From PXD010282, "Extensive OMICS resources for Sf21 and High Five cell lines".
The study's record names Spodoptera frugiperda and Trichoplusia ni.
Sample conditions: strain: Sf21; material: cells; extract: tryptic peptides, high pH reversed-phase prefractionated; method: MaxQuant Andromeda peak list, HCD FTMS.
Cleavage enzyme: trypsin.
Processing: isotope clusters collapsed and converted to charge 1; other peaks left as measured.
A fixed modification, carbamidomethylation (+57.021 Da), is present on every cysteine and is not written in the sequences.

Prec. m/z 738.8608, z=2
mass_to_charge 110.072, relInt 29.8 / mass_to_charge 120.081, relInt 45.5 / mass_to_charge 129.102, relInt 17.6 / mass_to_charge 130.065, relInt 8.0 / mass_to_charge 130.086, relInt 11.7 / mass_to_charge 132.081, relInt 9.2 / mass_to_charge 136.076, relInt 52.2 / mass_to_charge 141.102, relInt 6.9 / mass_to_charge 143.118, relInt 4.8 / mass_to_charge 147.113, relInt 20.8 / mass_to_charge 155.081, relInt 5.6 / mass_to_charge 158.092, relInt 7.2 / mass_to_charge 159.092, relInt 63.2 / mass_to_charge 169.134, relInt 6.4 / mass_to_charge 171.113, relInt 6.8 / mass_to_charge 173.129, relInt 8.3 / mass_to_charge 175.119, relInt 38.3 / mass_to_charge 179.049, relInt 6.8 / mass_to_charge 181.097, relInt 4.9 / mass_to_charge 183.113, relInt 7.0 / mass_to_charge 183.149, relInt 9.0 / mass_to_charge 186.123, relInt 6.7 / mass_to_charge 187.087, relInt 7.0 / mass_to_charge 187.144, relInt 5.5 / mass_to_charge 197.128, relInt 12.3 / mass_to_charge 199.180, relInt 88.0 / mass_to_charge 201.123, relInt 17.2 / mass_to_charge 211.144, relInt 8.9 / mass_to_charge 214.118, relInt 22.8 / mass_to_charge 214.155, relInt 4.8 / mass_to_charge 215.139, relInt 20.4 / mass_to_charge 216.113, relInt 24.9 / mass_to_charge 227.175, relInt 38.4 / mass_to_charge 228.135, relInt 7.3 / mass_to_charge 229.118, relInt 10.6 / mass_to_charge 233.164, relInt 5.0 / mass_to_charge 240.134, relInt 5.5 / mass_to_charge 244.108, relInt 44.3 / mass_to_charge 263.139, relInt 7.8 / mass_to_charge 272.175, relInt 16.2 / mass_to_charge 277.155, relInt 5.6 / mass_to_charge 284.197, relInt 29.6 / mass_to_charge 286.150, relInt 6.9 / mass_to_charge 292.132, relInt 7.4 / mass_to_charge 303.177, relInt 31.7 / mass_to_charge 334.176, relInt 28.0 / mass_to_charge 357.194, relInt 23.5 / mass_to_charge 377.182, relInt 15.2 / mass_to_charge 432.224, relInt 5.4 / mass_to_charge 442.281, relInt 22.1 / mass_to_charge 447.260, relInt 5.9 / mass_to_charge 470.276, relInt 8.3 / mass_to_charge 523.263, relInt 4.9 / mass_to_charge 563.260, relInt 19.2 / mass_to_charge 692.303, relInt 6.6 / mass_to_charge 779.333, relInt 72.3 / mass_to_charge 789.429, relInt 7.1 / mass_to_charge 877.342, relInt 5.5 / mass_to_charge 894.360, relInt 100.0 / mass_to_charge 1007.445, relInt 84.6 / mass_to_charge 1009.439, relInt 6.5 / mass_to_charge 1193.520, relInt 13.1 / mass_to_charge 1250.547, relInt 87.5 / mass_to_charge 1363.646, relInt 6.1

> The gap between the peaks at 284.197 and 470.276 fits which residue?
That is a gap of 186.079, so it matches tryptophan (W) (residue mass 186.079).

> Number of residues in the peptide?
12 residues long.

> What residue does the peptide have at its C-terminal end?
That is arginine (R).

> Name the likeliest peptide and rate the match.
LLGWIDSEMEQR
Chance of being right: 99%

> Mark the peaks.
143.118: int LG-28 | 158.092: y1-17 | 159.092: Imm-W | 171.113: int LG | 175.119: y1 | 199.180: a2 | 201.123: int ID-28 | 216.113: int GW-28 | 227.175: b2 | 229.118: int ID | 244.108: int GW | 284.197: b3 | 286.150: y2-17 | 303.177: y2 | 357.194: int LGW | 432.224: y3 | 442.281: a4 | 470.276: b4 | 563.260: y4 | 692.303: y5 | 779.333: y6 | 877.342: y7-17 | 894.360: y7 | 1007.445: y8 | 1193.520: y9 | 1250.547: y10

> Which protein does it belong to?
SFRICE_010387 (SFRICE_010387, A0A2H1WN45, Spodoptera frugiperda), residues 698 to 709.

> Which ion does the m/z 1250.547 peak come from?
The peak at m/z 1250.547 belongs to y10, i.e. the last 10 residues (GWIDSEMEQR), charge 1+.